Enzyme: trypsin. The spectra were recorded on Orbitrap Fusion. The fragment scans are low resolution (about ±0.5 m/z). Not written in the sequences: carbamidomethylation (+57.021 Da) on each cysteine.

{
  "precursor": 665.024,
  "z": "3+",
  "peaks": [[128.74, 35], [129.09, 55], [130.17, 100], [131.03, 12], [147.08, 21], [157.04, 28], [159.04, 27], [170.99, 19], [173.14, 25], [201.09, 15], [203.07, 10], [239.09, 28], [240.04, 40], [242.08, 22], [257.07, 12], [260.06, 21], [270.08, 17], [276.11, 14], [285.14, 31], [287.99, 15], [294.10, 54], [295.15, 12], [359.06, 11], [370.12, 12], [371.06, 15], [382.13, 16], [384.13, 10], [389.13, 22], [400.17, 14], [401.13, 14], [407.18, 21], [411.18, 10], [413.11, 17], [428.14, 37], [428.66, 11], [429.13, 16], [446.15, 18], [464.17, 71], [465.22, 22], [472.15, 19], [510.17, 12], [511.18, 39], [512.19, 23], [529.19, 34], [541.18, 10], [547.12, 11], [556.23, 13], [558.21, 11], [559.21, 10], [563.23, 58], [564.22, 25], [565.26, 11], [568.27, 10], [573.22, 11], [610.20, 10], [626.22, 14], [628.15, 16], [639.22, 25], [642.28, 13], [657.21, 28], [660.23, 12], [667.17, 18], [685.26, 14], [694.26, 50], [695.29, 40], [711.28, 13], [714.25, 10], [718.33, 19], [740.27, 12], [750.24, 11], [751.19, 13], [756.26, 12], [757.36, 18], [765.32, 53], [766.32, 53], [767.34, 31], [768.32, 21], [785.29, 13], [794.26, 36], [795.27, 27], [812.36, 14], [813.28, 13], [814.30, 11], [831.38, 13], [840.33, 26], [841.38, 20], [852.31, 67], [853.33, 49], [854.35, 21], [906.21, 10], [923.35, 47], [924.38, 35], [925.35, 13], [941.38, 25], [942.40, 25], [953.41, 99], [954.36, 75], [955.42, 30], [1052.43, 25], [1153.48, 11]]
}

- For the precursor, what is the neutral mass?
  1992.050 Da = 3 × (m/z − 1.00728).

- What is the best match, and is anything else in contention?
  GVQKPGSWTVTSAMVGLFK
Confidence: 0.99
Alternative assignments: none

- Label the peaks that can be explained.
  a2 or y1-H2O at 129.09 | y1 at 147.08 | b2 at 157.04 | imm. W at 159.04 | a3 at 257.07 | y2-H2O at 276.11 | b3 at 285.14 | y2 at 294.10 | y3-H2O at 389.13 | y3 at 407.18 | b4 at 413.11 | y4-H2O at 446.15 | y4 at 464.17 | y4 isotope at 465.22 | b5 at 510.17 | y5 at 563.23 | y5 isotope at 564.22 | a7 at 626.22 | y6 at 694.26 | y13++ at 714.25 | y7 at 765.32 | b16++ at 794.26 | a8 at 812.36 | b8 at 840.33 | y8 at 852.31 | b9 at 941.38 | y9 at 953.41 | y9 isotope at 954.36 | y10 at 1052.43 | y11 at 1153.48

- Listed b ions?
  b2, b3, b4, b5, b8, b9 and b16.

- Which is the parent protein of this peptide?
  GTP cyclohydrolase 1 (folE, Q117H2), residues 205 to 223.

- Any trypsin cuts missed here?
  The peptide contains none.